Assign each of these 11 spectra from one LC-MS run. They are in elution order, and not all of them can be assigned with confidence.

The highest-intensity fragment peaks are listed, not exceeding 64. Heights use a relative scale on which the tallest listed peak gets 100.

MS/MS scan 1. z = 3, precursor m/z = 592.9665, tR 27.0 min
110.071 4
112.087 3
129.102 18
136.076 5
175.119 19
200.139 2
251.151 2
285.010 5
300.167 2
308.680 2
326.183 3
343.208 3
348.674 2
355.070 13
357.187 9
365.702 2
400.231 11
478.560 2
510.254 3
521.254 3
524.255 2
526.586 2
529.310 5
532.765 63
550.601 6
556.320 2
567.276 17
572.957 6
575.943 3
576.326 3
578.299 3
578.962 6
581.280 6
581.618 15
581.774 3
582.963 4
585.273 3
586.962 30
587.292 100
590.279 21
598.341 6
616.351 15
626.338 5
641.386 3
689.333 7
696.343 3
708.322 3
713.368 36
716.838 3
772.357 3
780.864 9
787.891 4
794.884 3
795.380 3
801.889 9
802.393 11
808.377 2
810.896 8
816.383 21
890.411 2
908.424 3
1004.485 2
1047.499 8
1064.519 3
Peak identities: 112.087 [immonium R-17]; 136.076 [immonium Y]; 175.119 [y1]; 200.139 [b2]; 348.674 [b6-17^2+]; 357.187 [b6^2+]; 365.702 [y6^2+]; 400.231 [y3]; 524.255 [b10^2+]; 526.586 [y14^3+]; 532.765 [y10^2+]; 586.962 [precursor-18^3+]; 587.292 [precursor-17^3+]; 590.279 [y11^2+]; 598.341 [b5]; 626.338 [y5-17]; 689.333 [b13^2+]; 696.343 [b6-17]; 713.368 [b6]; 716.838 [y13-17^2+]; 780.864 [y14-17^2+]; 801.889 [b15^2+]; 802.393 [b15^2+ iso1]; 816.383 [y15-17^2+]; 1047.499 [b10]; 1064.519 [y10]
Proposed peptides:
- KAQNRN(deam)GGGYSSRPQR | 0.85

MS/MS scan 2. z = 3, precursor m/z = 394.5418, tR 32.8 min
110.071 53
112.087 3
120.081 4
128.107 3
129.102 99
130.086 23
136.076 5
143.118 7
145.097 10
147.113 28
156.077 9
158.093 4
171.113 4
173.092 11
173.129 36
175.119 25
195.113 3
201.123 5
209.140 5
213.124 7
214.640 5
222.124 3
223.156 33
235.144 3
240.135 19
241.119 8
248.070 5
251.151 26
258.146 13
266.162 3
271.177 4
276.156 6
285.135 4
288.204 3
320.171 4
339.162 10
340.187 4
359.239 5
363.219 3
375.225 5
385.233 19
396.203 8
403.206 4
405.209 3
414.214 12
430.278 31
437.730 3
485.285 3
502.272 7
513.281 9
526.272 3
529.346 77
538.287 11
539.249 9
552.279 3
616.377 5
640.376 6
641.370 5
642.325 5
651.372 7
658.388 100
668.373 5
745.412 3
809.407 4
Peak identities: none made
Proposed peptides: no confident match

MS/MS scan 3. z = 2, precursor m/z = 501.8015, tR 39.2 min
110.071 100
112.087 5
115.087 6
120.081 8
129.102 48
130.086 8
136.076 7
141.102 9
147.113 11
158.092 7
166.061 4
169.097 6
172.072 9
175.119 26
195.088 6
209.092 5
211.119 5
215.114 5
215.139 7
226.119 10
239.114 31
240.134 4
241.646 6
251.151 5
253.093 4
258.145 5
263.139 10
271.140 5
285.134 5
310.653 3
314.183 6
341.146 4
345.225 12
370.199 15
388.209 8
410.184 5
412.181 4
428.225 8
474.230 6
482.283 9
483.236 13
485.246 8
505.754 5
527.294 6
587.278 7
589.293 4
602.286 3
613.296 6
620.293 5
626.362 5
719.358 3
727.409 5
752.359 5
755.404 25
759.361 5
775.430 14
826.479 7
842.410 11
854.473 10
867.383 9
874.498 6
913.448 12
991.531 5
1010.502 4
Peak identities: 112.087 [immonium R-17]; 158.092 [y1-17]; 175.119 [y1]; 775.430 [y7]; 874.498 [y8]
Proposed peptides:
- KVTIEGTVR | 0.75

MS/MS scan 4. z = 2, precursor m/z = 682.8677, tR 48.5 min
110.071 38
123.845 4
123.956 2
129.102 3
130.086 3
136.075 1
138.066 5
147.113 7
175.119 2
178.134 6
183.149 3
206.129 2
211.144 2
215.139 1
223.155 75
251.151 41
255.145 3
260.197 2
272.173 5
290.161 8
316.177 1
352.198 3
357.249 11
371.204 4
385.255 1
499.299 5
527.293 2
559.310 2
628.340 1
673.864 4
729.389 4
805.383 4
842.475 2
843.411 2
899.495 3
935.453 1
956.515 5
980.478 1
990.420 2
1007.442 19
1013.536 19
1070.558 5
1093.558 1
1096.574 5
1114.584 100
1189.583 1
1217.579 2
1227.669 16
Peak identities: 110.071 [immonium H]; 175.119 [y1]; 183.149 [int. IP-28]; 211.144 [int. IP]; 215.139 [int. IT]; 223.155 [a2]; 251.151 [b2]; 255.145 [y2-17]; 272.173 [y2]; 352.198 [b3]; 385.255 [y3]; 499.299 [y4]; 628.340 [y5]; 673.864 [precursor-18^2+]; 729.389 [y6]; 842.475 [y7]; 899.495 [y8]; 956.515 [y9]; 980.478 [b10]; 1013.536 [y10]; 1093.558 [b11]; 1096.574 [y11-18]; 1114.584 [y11]; 1227.669 [y12]
Proposed peptides:
- HITGGGLTENIPR | 0.99

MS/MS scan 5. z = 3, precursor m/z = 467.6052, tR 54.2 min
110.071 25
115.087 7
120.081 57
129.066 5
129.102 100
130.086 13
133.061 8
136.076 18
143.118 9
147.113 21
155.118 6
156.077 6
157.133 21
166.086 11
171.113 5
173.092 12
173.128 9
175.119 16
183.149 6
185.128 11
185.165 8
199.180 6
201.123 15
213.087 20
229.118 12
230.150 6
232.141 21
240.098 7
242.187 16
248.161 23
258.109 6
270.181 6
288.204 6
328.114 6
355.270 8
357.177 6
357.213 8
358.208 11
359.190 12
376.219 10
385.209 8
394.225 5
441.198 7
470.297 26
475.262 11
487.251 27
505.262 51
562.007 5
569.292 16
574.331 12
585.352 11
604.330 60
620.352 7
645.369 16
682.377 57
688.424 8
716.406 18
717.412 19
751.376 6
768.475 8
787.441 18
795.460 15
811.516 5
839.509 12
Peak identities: 129.102 [y1-18]; 130.086 [y1-17]; 147.113 [y1]; 230.150 [y2-18]; 242.187 [b2]; 248.161 [y2]; 328.114 [int. DPD]; 355.270 [b3]; 357.177 [int. VEQ]; 357.213 [int. KID]; 358.208 [y3-18]; 359.190 [y3-17]; 376.219 [y3]; 441.198 [int. IDPD]; 470.297 [b4]; 487.251 [y4-18]; 505.262 [y4]; 604.330 [y5]; 682.377 [b6]; 717.412 [y6]; 795.460 [b7]
Proposed peptides:
- IKIDPDIVEQTK at M+2 | 0.90

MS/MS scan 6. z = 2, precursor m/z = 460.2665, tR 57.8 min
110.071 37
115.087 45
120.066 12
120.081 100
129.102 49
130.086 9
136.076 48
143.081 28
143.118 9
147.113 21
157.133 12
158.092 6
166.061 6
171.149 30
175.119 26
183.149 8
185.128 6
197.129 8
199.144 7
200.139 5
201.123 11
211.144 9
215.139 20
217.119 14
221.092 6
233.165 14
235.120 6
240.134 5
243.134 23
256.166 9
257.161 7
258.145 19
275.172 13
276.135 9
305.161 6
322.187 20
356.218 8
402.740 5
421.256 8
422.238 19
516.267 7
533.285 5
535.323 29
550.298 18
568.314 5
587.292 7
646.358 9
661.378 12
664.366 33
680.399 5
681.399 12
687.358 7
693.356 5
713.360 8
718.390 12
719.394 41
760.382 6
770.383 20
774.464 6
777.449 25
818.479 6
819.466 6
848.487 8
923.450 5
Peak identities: 115.087 [a2]; 120.081 [immonium F]; 129.102 [y1-18]; 130.086 [y1-17]; 143.081 [b2]; 147.113 [y1]; 256.166 [b3]; 257.161 [y2-18]; 258.145 [y2-17]; 275.172 [y2]; 356.218 [int. LEL]; 422.238 [y3]; 535.323 [y4]; 646.358 [y5-18]; 664.366 [y5]; 777.449 [y6]; 848.487 [y7]
Proposed peptides:
- AALELFQK | 0.99

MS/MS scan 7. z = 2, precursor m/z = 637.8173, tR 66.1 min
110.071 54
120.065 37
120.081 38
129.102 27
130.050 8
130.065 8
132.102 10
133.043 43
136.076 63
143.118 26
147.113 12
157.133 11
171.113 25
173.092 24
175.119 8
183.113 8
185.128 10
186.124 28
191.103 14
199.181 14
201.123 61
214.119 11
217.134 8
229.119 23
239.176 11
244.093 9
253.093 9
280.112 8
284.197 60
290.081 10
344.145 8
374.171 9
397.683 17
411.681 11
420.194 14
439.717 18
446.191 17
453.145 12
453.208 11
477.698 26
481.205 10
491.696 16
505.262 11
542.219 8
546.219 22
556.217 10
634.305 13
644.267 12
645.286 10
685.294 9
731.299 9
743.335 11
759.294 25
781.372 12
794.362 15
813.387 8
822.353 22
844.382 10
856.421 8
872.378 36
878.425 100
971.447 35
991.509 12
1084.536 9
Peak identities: 110.071 [immonium H]; 120.065 [y1]; 136.076 [immonium Y]; 173.092 [y2-18]; 191.103 [y2]; 201.123 [a2]; 229.119 [b2]; 284.197 [int. VLA]; 344.145 [b3]; 731.299 [a6]; 759.294 [b6]; 844.382 [a7]; 872.378 [b7]; 971.447 [b8]; 1084.536 [b9]
Proposed peptides:
- DLDYDHLVLAT | 0.98

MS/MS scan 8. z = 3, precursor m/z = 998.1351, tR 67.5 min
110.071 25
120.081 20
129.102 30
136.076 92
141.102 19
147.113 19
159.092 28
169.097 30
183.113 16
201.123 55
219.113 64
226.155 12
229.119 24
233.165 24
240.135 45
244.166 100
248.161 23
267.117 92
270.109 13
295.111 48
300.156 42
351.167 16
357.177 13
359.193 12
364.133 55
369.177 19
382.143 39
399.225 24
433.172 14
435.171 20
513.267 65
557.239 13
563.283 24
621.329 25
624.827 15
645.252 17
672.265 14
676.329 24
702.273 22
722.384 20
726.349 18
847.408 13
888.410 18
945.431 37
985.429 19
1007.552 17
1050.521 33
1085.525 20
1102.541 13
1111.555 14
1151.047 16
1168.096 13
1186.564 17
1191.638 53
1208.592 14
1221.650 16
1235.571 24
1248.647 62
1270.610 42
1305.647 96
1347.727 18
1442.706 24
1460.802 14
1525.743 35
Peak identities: 110.071 [immonium H]; 129.102 [y1-18]; 136.076 [immonium Y]; 147.113 [y1]; 159.092 [immonium W]; 240.135 [int. APA]; 248.161 [y2]; 267.117 [a2]; 295.111 [b2]; 300.156 [int. DAI]; 359.193 [y3-18]; 364.133 [b3-18]; 382.143 [b3]; 435.171 [b4-18]; 557.239 [int. PAAMAD]; 563.283 [y4]; 726.349 [y5]; 1050.521 [y8]; 1085.525 [y19^2+]; 1151.047 [y20^2+]; 1186.564 [y21^2+]; 1208.592 [y10]; 1270.610 [y23^2+]; 1305.647 [y11]; 1442.706 [y12]
Proposed peptides:
- YMSAPAAMADDAIEIHPGTPNIYWETK | 0.99

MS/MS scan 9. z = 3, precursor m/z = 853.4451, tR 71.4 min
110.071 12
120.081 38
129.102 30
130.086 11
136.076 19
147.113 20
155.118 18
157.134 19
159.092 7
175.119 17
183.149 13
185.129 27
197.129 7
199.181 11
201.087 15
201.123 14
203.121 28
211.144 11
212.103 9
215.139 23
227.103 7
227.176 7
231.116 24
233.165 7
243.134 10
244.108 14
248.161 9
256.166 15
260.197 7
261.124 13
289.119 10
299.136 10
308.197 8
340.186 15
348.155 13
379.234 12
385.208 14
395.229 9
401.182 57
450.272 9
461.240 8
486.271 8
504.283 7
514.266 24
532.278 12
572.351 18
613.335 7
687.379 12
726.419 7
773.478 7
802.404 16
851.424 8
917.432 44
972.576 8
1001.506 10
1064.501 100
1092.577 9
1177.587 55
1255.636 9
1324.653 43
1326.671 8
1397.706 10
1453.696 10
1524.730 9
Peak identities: 110.071 [immonium H]; 129.102 [y1-18]; 130.086 [y1-17]; 147.113 [y1]; 203.121 [a2]; 231.116 [b2]; 260.197 [y2]; 773.478 [y7]; 972.576 [y9]
Proposed peptides:
- VMVEGQDHEQLM(ox)GLAQSVVDIIK at M+3 | 0.55

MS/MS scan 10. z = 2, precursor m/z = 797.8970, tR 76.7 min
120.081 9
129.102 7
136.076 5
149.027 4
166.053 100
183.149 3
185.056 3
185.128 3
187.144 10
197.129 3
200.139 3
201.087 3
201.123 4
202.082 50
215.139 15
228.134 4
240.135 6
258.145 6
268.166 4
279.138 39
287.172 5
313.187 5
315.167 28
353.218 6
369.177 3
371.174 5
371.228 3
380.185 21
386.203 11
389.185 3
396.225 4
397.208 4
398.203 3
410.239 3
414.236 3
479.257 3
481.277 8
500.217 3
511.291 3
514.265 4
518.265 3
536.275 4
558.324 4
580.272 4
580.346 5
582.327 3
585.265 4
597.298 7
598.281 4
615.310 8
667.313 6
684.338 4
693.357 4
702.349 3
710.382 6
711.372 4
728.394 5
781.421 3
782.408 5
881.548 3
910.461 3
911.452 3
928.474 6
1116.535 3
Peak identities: 166.053 [y1]; 185.056 [b2-17]; 185.128 [int. IA]; 200.139 [int. NI-28]; 201.087 [int. AE]; 201.123 [int. VT]; 202.082 [b2]; 215.139 [y2-64]; 228.134 [int. NI]; 240.135 [int. GVT-18]; 258.145 [int. GVT]; 279.138 [y2]; 287.172 [a3]; 313.187 [int. IAQ]; 315.167 [b3]; 369.177 [b4-17]; 371.228 [int. GVTL]; 380.185 [y3]; 386.203 [b4]; 389.185 [int. MGVT]; 414.236 [int. IAQT]; 479.257 [y4]; 514.265 [b5]; 518.265 [y5-18]; 536.275 [y5]; 597.298 [b6-18]; 598.281 [b6-17]; 615.310 [b6]; 667.313 [y6]; 710.382 [b7-18]; 711.372 [b7-17]; 728.394 [b7]; 781.421 [b8-18]; 782.408 [b8-17]; 910.461 [b9-18]; 911.452 [b9-17]; 928.474 [b9]; 1116.535 [b11]
Proposed peptides:
- SNIAQTLAEMGVTLM(ox) | 0.99

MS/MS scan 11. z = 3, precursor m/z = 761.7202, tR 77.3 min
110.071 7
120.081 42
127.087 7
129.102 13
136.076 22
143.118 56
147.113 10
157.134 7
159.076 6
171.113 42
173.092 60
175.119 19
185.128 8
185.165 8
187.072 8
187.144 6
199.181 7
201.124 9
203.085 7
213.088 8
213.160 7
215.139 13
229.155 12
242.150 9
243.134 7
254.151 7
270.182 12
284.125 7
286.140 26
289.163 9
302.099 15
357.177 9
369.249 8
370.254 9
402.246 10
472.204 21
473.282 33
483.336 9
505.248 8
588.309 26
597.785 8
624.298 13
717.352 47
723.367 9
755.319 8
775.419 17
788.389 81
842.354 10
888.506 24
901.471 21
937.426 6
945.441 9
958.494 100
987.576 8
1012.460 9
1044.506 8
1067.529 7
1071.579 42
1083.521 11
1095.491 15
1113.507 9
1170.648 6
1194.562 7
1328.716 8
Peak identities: 143.118 [a2]; 157.134 [int. IA-28]; 159.076 [int. AS]; 171.113 [b2]; 175.119 [y1]; 185.128 [int. IA]; 185.165 [int. VL-28]; 187.072 [int. DA]; 201.124 [int. SL]; 213.088 [int. DP]; 213.160 [int. VL]; 242.150 [int. GIA]; 270.182 [int. VLG]; 284.125 [int. ADP]; 286.140 [b3]; 289.163 [y2]; 302.099 [int. DAD]; 357.177 [b4]; 402.246 [y3]; 472.204 [b5]; 473.282 [y4]; 588.309 [y5]; 717.352 [y6]; 755.319 [b8]; 788.389 [y7]; 842.354 [b9]; 901.471 [y8]; 937.426 [b10-18]; 958.494 [y9]; 1012.460 [b11]; 1071.579 [y10]; 1095.491 [b12-18]; 1113.507 [b12]; 1170.648 [y11]; 1194.562 [b13-18]; 1328.716 [y13]
Proposed peptides:
- AVDADPDASLGTVLGIAEDALNR | 0.99

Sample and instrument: Protease used: trypsin. The measurements used Orbitrap Exploris 480 as the mass spectrometer and HCD for fragmentation.